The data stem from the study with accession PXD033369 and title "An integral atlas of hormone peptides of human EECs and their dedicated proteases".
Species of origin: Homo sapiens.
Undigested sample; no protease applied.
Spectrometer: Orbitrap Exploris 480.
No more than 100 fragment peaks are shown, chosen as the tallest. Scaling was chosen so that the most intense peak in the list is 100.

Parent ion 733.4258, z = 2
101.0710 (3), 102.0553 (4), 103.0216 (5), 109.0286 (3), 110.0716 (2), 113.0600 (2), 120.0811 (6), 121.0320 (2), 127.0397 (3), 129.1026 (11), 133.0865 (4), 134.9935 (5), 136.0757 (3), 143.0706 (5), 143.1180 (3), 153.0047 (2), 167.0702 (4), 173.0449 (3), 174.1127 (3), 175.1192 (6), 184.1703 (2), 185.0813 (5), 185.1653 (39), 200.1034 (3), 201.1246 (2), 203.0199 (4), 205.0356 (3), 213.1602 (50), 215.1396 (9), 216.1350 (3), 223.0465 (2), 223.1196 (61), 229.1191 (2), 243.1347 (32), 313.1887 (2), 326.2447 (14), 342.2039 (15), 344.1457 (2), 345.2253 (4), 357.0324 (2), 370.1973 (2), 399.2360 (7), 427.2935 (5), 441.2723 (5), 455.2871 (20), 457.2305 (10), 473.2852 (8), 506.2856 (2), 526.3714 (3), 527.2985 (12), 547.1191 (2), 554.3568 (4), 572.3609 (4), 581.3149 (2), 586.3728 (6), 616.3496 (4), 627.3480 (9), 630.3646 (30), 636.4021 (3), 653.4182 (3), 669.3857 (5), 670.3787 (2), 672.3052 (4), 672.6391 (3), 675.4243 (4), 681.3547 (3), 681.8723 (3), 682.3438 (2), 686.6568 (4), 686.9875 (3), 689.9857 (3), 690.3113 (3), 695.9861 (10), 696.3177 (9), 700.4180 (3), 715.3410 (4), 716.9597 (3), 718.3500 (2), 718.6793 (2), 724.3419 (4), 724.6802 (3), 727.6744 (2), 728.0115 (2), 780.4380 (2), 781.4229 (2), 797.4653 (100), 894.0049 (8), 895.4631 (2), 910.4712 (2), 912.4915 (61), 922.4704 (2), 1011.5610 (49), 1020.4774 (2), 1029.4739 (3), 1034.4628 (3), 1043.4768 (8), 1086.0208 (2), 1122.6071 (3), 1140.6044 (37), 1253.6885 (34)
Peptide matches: {"LVLEVDPNIQAVR": "very high, 99%"}
Mods: none; Chemical formula: C65H112N18O20; Theoretical neutral mass: 1464.8300 Da; Mass error: +4.8 ppm; Intensity explained: 64%; Backbone bonds with an ion: 10 of 12; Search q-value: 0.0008; Protein match: Keratin, type II cytoskeletal 8 (KRT8, P05787); Observed mass: 1464.837 Da; Stretches of unproven order: L1-V2, A11-V12
Peak identities:
101.0710 immonium Q
102.0553 immonium E
175.1192 y1+
185.1653 a2+
200.1034 int(QA)
201.1246 int(EV-CO)
213.1602 b2+
215.1396 int(LE-CO)
229.1191 int(EV)
243.1347 int(LE)
313.1887 int(IQA)
326.2447 b3+
342.2039 int(VLE)
344.1457 int(EVD)
345.2253 y3+
399.2360 y7++
427.2935 a4+
441.2723 int(VLEV)
455.2871 b4+
457.2305 int(LEVD)
473.2852 y4+
506.2856 y9++
554.3568 b5+
586.3728 y5+
627.3480 y11++
669.3857 b6+
700.4180 y6+
780.4380 y7-NH3+
797.4653 y7+
895.4631 y8-NH3+
912.4915 y8+
1011.5610 y9+
1140.6044 y10+
1253.6885 y11+